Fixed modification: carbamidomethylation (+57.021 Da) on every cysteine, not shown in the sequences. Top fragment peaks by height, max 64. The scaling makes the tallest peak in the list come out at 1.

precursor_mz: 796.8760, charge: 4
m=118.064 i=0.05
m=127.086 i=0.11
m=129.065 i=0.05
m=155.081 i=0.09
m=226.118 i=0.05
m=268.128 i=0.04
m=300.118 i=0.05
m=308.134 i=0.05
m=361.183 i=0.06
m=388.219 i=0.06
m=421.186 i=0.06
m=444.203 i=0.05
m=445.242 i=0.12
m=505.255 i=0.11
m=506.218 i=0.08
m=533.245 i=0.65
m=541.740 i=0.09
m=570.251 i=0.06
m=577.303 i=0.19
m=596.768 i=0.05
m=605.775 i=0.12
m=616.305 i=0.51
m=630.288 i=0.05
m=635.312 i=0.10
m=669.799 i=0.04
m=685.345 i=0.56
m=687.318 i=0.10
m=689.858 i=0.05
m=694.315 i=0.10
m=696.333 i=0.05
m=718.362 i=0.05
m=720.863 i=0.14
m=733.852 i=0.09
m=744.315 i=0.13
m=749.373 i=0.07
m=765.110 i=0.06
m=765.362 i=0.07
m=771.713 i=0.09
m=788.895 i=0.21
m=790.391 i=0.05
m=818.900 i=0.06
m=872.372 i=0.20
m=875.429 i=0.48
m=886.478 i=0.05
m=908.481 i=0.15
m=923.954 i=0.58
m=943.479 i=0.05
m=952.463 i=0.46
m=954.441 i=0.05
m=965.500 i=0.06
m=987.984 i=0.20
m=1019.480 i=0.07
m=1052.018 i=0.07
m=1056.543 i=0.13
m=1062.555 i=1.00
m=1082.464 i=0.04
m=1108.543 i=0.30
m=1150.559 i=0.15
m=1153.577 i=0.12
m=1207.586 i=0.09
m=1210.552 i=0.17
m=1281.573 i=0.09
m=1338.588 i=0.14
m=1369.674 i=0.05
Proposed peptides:
  GAP(+15.99)GEKGEGGP(+15.99)P(+15.99)GAAGPP(+15.99)GGSGPAGPP(+15.99)GP(+15.99)QGVKGER - 30%
Annotation: 923.95 y20++, 616.31 y20+++, 875.43 y19++, 952.46 y21++, 1108.54 y25++, 987.98 y22++, 577.30 y11++, 1338.59 b16, 1056.54 y10, 1153.58 y11, 605.78 b14++, 127.09 GP-CO internal, 635.31 y21+++, 541.74 b12++, 155.08 GP internal, 1281.57 b15, 1052.02 y24++, 1019.48 y34+++, 818.90 y18++, 361.18 y3, 570.25 b13++, 129.07 b2, 300.12 P(+15.99)GE internal, 718.36 y15++, 596.77 b14-H2O++, 226.12 AGP internal, 790.39 y17++, 689.86 y14++, 886.48 y8, 268.13 GPP(+15.99) internal, 1082.46 b12, 669.80 b16++

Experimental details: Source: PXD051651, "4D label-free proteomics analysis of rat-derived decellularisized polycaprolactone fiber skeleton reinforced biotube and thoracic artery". Sample from Rattus norvegicus. The digestion used trypsin. These are HCD spectra acquired on Orbitrap Fusion.